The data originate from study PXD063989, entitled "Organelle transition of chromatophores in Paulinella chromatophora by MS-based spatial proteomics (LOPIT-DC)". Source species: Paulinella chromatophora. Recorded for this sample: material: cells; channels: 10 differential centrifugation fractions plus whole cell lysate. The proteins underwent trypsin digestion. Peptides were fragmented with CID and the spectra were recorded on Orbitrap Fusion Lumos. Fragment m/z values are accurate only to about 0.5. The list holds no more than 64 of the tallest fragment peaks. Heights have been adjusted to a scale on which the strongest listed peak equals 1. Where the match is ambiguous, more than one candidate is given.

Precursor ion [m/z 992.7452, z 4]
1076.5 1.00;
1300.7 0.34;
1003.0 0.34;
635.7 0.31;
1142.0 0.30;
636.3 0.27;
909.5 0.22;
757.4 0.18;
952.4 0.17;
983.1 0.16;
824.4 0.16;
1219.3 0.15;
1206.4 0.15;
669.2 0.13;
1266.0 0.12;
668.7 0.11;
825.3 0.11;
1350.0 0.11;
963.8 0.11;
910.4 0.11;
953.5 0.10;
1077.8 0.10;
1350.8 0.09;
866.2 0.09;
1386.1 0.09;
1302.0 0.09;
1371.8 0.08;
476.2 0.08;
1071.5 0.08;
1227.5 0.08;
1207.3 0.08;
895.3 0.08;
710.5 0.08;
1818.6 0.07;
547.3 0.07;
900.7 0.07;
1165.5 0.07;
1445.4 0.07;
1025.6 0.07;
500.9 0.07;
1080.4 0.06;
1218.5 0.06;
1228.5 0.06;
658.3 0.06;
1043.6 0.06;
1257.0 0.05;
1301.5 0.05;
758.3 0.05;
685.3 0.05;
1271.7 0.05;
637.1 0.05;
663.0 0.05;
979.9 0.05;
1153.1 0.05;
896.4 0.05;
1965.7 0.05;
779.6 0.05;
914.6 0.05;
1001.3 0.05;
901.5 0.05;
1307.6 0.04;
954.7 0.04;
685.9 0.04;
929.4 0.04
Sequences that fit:
1) (tmt)-ADELVN(deam)GAAQAVYNK(tmt)FPYTTQM(ox)QGANYASDVR 95%
Molecular formula: C168[13C]8H269N43[15N]2O57S | Theoretical neutral mass: 3966.9464 Da | Share of listed intensity explained: 57% | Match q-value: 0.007 | Protein: Phycocyanin, alpha subunit (cpcA, B1X533) | Observed mass: 3966.952 Da | Residues the ladder does not order: A1-E3, N6-G7, Q10-A11, V12-Y13, N14-K15, P17-Y18, T20-Q21, S29-R32
Marked peaks: {"y4": 476.2, "y5": 547.3, "y6": 710.5, "y7": 824.4, "y8": 895.3, "y9": 952.4, "y10": 1080.4, "y11": 1227.5, "y14^2": 779.6, "y16^2": 909.5, "y17^2": 983.1, "y19^2": 1218.5, "y21^2": 1350.0, "y29^3": 1142.0, "b4": 658.3, "b5": 757.4, "b7": 929.4, "b9": 1071.5, "b11^2": 635.7, "b15^2": 1003.0, "b16^2": 1076.5, "b18^2": 1206.4, "b19^2": 1257.0, "a9": 1043.6, "b5 isotope": 758.3, "y8 isotope": 896.4, "y9 isotope": 953.5, "y11 isotope": 1228.5}